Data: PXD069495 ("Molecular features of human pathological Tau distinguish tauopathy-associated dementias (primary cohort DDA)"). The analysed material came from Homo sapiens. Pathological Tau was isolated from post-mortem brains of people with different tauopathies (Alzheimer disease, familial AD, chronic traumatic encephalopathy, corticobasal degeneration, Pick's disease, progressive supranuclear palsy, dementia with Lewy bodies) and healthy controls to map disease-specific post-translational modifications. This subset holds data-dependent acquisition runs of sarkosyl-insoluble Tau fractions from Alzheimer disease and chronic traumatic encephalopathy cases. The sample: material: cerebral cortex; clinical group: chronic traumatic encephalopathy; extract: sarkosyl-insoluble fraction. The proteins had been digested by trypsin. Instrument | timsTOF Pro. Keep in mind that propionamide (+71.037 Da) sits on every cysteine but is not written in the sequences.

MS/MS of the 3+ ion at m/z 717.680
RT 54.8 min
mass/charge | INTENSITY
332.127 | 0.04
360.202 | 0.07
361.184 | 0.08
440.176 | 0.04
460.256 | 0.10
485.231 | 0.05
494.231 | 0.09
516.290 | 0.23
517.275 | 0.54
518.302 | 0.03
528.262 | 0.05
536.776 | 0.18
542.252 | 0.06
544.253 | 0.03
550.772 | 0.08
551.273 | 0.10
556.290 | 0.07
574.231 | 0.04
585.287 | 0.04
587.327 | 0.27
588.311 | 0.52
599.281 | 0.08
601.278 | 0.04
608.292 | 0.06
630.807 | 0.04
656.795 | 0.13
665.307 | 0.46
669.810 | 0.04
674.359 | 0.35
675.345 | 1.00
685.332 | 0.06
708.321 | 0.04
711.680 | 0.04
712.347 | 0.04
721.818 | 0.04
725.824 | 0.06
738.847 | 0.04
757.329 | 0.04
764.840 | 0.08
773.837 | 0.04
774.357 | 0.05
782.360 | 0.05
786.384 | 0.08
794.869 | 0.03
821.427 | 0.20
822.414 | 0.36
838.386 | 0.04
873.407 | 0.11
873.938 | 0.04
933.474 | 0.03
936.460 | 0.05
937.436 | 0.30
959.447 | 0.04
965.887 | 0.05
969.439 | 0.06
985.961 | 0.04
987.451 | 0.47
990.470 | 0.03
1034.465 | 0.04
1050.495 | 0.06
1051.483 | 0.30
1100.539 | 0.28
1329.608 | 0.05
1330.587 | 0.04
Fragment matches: 361.184 [y3] | 460.256 [y4] | 485.231 [b9-H2O++] | 494.231 [b9++] | 517.275 [y5] | 550.772 [b10++] | 551.273 [b10++ 13C] | 556.290 [b5] | 588.311 [y6] | 599.281 [b11-NH3++] | 630.807 [y12-H2O++] | 656.795 [b12-NH3++] | 665.307 [b12++] | 675.345 [y7] | 685.332 [b6] | 711.680 [parent-H2O+++] | 738.847 [b13++] | 773.837 [b14-NH3++] | 782.360 [b14++] | 786.384 [b7] | 822.414 [y8] | 873.407 [b8] | 937.436 [y9] | 969.439 [b9-H2O] | 987.451 [b9] | 1034.465 [y10-NH3] | 1051.483 [y10] | 1100.539 [b10] | 1329.608 [b12]
Assignment: LTGFHETSNINDFSAGVAN(deam)R
Probability: 95%
Molecular formula: C92H139N27O33 | Theoretical neutral mass: 2150.0029 Da | Matched intensity: 69% | Backbone bonds with an ion: 13 of 19 | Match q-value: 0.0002 | Species: Homo sapiens | Stretches of unproven order: L1-H5, A18-R20